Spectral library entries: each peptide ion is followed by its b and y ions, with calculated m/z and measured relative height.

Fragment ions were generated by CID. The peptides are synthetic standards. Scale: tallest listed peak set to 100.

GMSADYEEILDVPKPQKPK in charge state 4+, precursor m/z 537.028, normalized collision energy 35
(518.811 100%) y(9) 2+,(653.014 91%) y(17) 3+,(575.353 30%) y(10) 2+,(383.905 11%) y(10) 3+,(696.417 11%) y(12) 2+,(461.298 10%) y(8) 2+,(631.895 9%) y(11) 2+,(411.763 8%) y(7) 2+
(667.000 6%) b(18) 3+,(421.599 5%) y(11) 3+,(500.319 5%) y(4),(600.324 5%) y(15) 3+,(624.003 5%) y(16) 3+,(189.069 4%) b(2),(464.613 4%) y(12) 3+,(625.229 4%) b(6)
(883.314 4%) b(8),(899.983 4%) y(15) 2+,(996.398 4%) b(9),(347.138 3%) b(4),(372.261 3%) y(3),(462.165 3%) b(5),(507.628 3%) y(13) 3+,(725.467 3%) y(6)
(754.271 3%) b(7),(250.663 2%) y(4) 2+,(276.101 2%) b(3),(561.982 2%) y(14) 3+,(634.649 2%) b(17) 3+,(760.938 2%) y(13) 2+,(979.017 2%) y(17) 2+,(244.166 1%) y(2)
(597.372 1%) y(5),(822.520 1%) y(7),(887.422 1%) b(16) 2+

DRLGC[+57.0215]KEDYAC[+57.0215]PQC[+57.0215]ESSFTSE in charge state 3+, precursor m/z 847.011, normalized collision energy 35
(684.787 100%) b(11) 2+,(1152.970 61%) b(19) 2+,(1171.457 55%) y(10),(797.343 40%) b(13) 2+,(941.879 34%) b(15) 2+,(604.772 28%) b(10) 2+,(985.396 28%) b(16) 2+,(1102.446 27%) b(18) 2+
(1196.486 23%) b(20) 2+,(786.315 19%) y(7),(1028.911 18%) b(17) 2+,(877.358 14%) b(14) 2+,(946.346 11%) y(8),(602.271 10%) b(5),(1331.488 10%) y(11),(657.273 9%) y(6)
(570.241 8%) y(5),(730.366 7%) b(6),(733.314 7%) b(12) 2+,(442.241 5%) b(4),(483.209 5%) y(4),(569.253 5%) b(9) 2+,(385.219 4%) b(3),(1049.395 4%) y(17) 2+
(272.135 3%) b(2),(1074.404 3%) y(9),(1077.906 3%) y(18) 2+,(430.208 2%) b(7) 2+,(487.722 2%) b(8) 2+,(859.409 2%) b(7),(1137.499 2%) b(9),(1212.499 2%) y(20) 2+
(1402.525 2%) y(12),(1565.588 2%) y(13),(336.140 1%) y(3),(974.436 1%) b(8)

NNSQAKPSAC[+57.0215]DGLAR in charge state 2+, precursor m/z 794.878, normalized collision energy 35
(946.441 100%) y(9),(416.262 22%) y(4),(1074.536 17%) y(10),(1173.495 15%) b(11),(515.221 10%) b(5),(680.836 10%) y(13) 2+,(737.857 10%) y(14) 2+,(1145.573 10%) y(11)
(762.356 8%) y(7),(643.316 6%) b(6),(672.304 4%) b(13) 2+,(691.319 4%) y(6),(740.369 4%) b(7),(637.320 3%) y(12) 2+,(316.125 2%) b(3),(444.184 2%) b(4)
(531.289 2%) y(5),(537.772 2%) y(10) 2+,(615.762 2%) b(12) 2+,(849.388 2%) y(8),(898.438 2%) b(9),(1273.632 2%) y(12),(229.093 1%) b(2),(1414.638 1%) b(14)

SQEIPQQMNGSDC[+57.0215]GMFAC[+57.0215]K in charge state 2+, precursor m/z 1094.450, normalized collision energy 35
(865.841 100%) y(15) 2+,(1730.675 45%) y(15),(922.383 14%) y(16) 2+,(1246.465 9%) y(11),(1377.505 8%) y(12),(873.342 7%) y(7),(1132.422 7%) y(10),(1505.564 7%) y(13)
(458.225 6%) b(4),(942.435 6%) b(8),(345.140 5%) b(3),(1050.934 5%) y(18) 2+,(525.249 4%) y(4),(988.369 4%) y(8),(1075.401 4%) y(9),(713.311 3%) y(6)
(811.394 3%) b(7),(986.905 3%) y(17) 2+,(1056.478 3%) b(9),(378.181 2%) y(3),(623.736 2%) y(11) 2+,(683.336 2%) b(6),(817.315 2%) y(14) 2+,(1315.558 2%) b(12)
(1663.651 2%) b(15),(1810.719 2%) b(16),(656.289 1%) y(5),(1200.531 1%) b(11),(1475.589 1%) b(13)

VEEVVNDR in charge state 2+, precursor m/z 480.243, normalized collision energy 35
(731.368 100%) y(6),(229.118 50%) b(2),(503.257 50%) y(4),(602.326 33%) y(5),(457.229 31%) b(4),(404.189 30%) y(3),(358.161 25%) b(3),(556.298 12%) b(5)
(430.709 7%) y(7) 2+,(290.146 4%) y(2),(366.188 4%) y(6) 2+,(860.411 4%) y(7),(175.119 2%) y(1),(252.132 1%) y(4) 2+,(670.341 1%) b(6),(785.368 1%) b(7)

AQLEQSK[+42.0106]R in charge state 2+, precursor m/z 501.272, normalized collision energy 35
(802.442 100%) y(6),(689.358 58%) y(5),(200.103 45%) b(2),(560.315 36%) y(4),(432.257 24%) y(3),(313.187 21%) b(3),(401.725 15%) y(6) 2+,(442.230 14%) b(4)
(570.288 8%) b(5),(345.224 7%) y(2),(175.119 6%) y(1),(827.426 6%) b(7),(465.754 5%) y(7) 2+,(414.217 4%) b(7) 2+,(657.320 3%) b(6)

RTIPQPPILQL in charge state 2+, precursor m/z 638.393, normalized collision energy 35
(596.352 100%) b(5),(572.846 85%) b(10) 2+,(680.434 77%) y(6),(903.541 36%) b(8),(905.545 35%) y(8),(371.240 33%) b(3),(508.816 25%) b(9) 2+,(1016.625 25%) b(9)
(373.245 9%) y(3),(260.160 7%) y(2),(452.274 6%) b(8) 2+,(693.404 4%) b(6),(583.381 3%) y(5),(258.156 2%) b(2),(395.732 1%) b(7) 2+,(1144.684 1%) b(10)

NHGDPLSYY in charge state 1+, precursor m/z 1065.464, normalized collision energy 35
(884.390 100%) b(8),(642.313 45%) y(5),(424.158 25%) b(4),(634.294 20%) b(6),(951.421 17%) y(8),(721.326 15%) b(7),(814.362 5%) y(7),(757.340 4%) y(6)
(432.177 2%) y(3),(521.210 2%) b(5)

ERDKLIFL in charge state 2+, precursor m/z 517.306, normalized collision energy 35
(755.441 100%) b(6),(451.758 67%) b(7) 2+,(279.170 65%) y(2),(452.784 38%) y(7) 2+,(642.357 20%) b(5),(378.224 10%) b(6) 2+,(529.273 8%) b(4),(401.178 7%) b(3)
(902.509 7%) b(7),(286.151 3%) b(2),(392.254 3%) y(3),(748.460 3%) y(6),(633.433 2%) y(5)

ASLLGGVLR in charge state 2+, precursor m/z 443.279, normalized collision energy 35
(501.314 100%) y(5),(385.245 44%) b(4),(614.398 32%) y(6),(364.245 19%) y(7) 2+,(272.160 16%) b(3),(727.482 8%) y(7),(288.203 7%) y(2),(175.119 6%) y(1)
(159.076 3%) b(2),(387.271 3%) y(3),(407.761 3%) y(8) 2+,(598.356 3%) b(7),(711.440 3%) b(8),(499.287 2%) b(6),(307.703 1%) y(6) 2+

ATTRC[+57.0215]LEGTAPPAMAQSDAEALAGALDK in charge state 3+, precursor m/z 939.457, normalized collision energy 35
(878.433 100%) y(18) 2+,(1061.504 51%) b(10),(913.951 10%) y(19) 2+,(1160.579 10%) y(12),(503.282 9%) y(5),(574.320 8%) y(6),(764.866 8%) b(15) 2+,(729.347 7%) b(14) 2+
(1029.965 7%) b(20) 2+,(1122.025 7%) b(22) 2+,(1288.638 7%) y(13),(758.441 6%) y(8),(829.906 6%) y(17) 2+,(872.411 6%) b(17) 2+,(1065.483 6%) b(21) 2+,(1073.547 6%) y(11)
(832.398 5%) b(7),(990.467 5%) b(9),(1278.115 5%) b(26) 2+,(1359.675 5%) y(14),(687.404 4%) y(7),(887.483 4%) y(9),(958.520 4%) y(10),(992.986 4%) y(21) 2+
(1114.049 4%) y(23) 2+,(1158.557 4%) b(11),(1755.858 4%) y(18),(663.827 3%) b(13) 2+,(828.895 3%) b(16) 2+,(889.420 3%) b(8),(965.443 3%) b(19) 2+,(1057.507 3%) y(22) 2+
(1186.054 3%) b(24) 2+,(375.224 2%) y(3),(446.261 2%) y(4),(531.256 2%) b(10) 2+,(1221.573 2%) b(25) 2+,(1326.647 2%) b(13),(1490.716 2%) y(15),(680.341 1%) y(14) 2+
(703.356 1%) b(6),(1272.115 1%) y(25) 2+,(1528.725 1%) b(15),(1658.805 1%) y(17)

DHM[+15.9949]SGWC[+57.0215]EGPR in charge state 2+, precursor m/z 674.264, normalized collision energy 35
(616.750 100%) y(10) 2+,(948.399 81%) y(8),(1095.435 62%) y(9),(253.093 36%) b(2),(861.367 29%) y(7),(618.266 24%) y(5),(329.193 18%) y(3),(400.129 18%) b(3)
(1019.335 16%) b(8),(730.261 14%) b(6),(804.346 14%) y(6),(458.236 9%) y(4),(487.161 8%) b(4),(544.182 6%) b(5),(890.292 6%) b(7),(1076.356 6%) b(9)
(272.172 4%) y(2),(548.221 4%) y(9) 2+,(587.208 3%) b(10) 2+,(431.187 2%) y(7) 2+,(510.171 2%) b(8) 2+,(1173.409 2%) b(10),(402.677 1%) y(6) 2+,(474.703 1%) y(8) 2+
(538.682 1%) b(9) 2+

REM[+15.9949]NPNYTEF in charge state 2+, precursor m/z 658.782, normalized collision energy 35
(576.243 100%) b(9) 2+,(921.388 48%) b(7),(559.240 26%) y(4),(1022.436 23%) b(8),(396.177 15%) y(3),(511.722 15%) b(8) 2+,(547.229 15%) b(4),(461.198 12%) b(7) 2+
(758.325 10%) b(6),(770.336 10%) y(6),(1151.479 9%) b(9),(295.129 5%) y(2),(433.186 3%) b(3),(884.378 2%) y(7)

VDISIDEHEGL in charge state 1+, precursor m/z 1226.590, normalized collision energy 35
(1038.474 100%) b(9),(1095.495 58%) b(10),(1012.495 49%) y(9),(909.431 37%) b(8),(699.294 19%) y(6),(455.225 12%) y(4),(899.411 10%) y(8),(584.267 8%) y(5)
(812.378 4%) y(7),(1127.521 3%) y(10),(643.330 2%) b(6),(772.372 2%) b(7)